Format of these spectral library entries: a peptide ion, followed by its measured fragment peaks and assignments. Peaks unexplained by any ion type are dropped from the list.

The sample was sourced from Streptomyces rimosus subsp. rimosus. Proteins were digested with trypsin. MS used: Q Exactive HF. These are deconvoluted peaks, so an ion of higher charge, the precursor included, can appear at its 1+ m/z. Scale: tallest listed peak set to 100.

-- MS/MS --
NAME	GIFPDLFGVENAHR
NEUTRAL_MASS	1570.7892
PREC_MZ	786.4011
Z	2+
          m/z abundance [%]         label
-----------------------------------------
      110.072            30        imm. H
      120.081            89        imm. F
      143.118            25            a2
      171.113            22            b2
      175.120            48            y1
      185.093            11     int PD-CO
      213.088            34        int PD
      326.171            29       int PDL
      360.156            12       int FPD
      497.262            12            y4
      626.305            26            y5
      725.369            14            y6
      782.393            67            y7
      929.463            64            y8
     1042.545            38            y9
     1157.579            29           y10
     1254.628           100           y11
     1401.701            16           y12
How sure: 99%

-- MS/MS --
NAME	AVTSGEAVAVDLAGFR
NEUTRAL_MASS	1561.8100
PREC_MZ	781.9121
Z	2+
          m/z abundance [%]         label
-----------------------------------------
      120.081             6        imm. F
      143.118            31            a2
      161.093             4     int TS-CO
      171.077             7    int TS-H2O
      171.113            30            b2
      175.120            16            y1
      187.072             4        int GE
      189.087             4        int TS
      201.087             4        int EA
      201.124             8        int VT
      242.151             4       int AVA
      254.151             6        b3-H2O
      258.109             8       int GEA
      272.161            11            b3
      274.104             6       int SGE
      341.182             5        b4-H2O
      345.142             7      int SGEA
      375.152             7      int TSGE
      379.210             8            y3
      450.247             8            y4
      527.246             8        b6-H2O
      545.258             9            b6
      563.333            35            y5
      598.285             6        b7-H2O
      616.296            12            b7
      678.359            26            y6
      715.368             5            b8
      777.428            30            y7
      848.465           100            y8
      947.534            54            y9
     1018.572            54           y10
     1147.614            17           y11
     1204.637            34           y12
     1291.669            31           y13
     1392.715            21           y14
How sure: 99%

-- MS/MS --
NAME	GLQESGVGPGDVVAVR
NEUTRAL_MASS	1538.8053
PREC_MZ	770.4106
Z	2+
          m/z abundance [%]         label
-----------------------------------------
      143.118            16            a2
      171.113            12            b2
      175.119            34            y1
      299.171            15            b3
      345.226            10            y3
      543.361            12            y5
      676.356             6     y14-H2O²⁺
      812.464            36            y8
      869.485           100            y9
      968.546            15           y10
     1025.578            35           y11
     1112.607            39           y12
     1241.648            26           y13
How sure: 99%